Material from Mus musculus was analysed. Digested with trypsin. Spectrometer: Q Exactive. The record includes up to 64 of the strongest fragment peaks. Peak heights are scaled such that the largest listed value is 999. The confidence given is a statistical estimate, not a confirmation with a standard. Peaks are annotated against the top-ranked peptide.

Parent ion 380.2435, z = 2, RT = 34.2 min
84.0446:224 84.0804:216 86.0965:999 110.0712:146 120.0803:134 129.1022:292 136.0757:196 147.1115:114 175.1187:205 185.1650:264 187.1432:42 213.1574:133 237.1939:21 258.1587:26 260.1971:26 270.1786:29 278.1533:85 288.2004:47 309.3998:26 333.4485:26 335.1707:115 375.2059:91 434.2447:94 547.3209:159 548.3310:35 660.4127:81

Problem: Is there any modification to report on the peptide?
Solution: No, none.

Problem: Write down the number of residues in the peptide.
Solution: Number of residues: 7.

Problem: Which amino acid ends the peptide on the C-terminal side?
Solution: Lysine [K].

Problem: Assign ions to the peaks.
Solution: imm L/I (86.0965); y1-H2O (129.1022); a2 (185.1650); imm K-NH3 (84.0804); y5 (547.3209); b2 (213.1574); y3 (335.1707); y1 (147.1115); y4 (434.2447); y2 (278.1533); y6 (660.4127); internal IVG (270.1786)

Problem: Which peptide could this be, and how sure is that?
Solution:
1. VLIVGMK - near certain

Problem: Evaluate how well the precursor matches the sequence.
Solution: Referenced to the computed m/z of 380.2435, the error is 0.0 ppm.

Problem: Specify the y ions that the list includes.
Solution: y1, y2, y3, y4, y5 and y6.

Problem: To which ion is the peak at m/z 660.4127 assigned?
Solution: The ion at m/z 660.4127 is y6, corresponding to the last 6 residues (LIVGMK), charge 1+.

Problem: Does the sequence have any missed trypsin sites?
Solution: No missed cleavages.